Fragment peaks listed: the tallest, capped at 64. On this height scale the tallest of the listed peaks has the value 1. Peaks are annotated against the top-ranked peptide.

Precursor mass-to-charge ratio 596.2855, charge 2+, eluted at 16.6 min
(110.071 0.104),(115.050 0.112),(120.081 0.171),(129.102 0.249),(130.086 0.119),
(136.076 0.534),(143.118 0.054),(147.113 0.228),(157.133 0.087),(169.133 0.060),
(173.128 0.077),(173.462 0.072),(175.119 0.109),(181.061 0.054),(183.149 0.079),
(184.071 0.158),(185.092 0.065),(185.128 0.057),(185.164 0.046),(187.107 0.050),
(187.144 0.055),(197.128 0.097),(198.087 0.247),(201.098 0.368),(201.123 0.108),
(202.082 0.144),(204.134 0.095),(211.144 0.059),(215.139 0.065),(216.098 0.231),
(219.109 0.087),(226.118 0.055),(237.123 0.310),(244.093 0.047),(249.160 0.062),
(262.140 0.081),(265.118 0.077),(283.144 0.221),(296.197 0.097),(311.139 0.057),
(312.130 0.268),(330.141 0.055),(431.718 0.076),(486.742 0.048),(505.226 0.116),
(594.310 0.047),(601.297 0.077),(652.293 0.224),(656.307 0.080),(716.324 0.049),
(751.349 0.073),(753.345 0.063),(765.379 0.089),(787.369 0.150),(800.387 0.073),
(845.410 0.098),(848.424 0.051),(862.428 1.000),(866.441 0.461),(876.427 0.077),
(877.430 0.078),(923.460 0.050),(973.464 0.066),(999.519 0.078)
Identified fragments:
115.05 → b2
120.08 → F immonium
129.10 → y1-H2O
130.09 → y1-NH3
147.11 → y1
184.07 → b3-H2O
202.08 → b3
262.14 → y2
312.13 → b4-H2O
330.14 → b4
431.72 → y7^2
486.74 → y8-H2O^2
505.23 → y4
601.30 → internal-PIFNE
652.29 → y5
716.32 → internal-PIFNED
765.38 → y6
845.41 → y7-NH3
862.43 → y7
973.46 → y8-NH3
ID: GGSQPIFNEDK
Probability: 99%
Mods: none; Chemical formula: C51H78N14O19; Matched intensity: 40%; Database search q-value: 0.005; Measured neutral mass: 1190.556 Da; Residues whose order the peaks leave open: N8-E9

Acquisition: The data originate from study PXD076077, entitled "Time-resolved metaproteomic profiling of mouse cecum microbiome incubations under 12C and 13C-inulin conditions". Proteolysis: trypsin. Acquisition details: instrument Orbitrap Fusion, fragmentation HCD.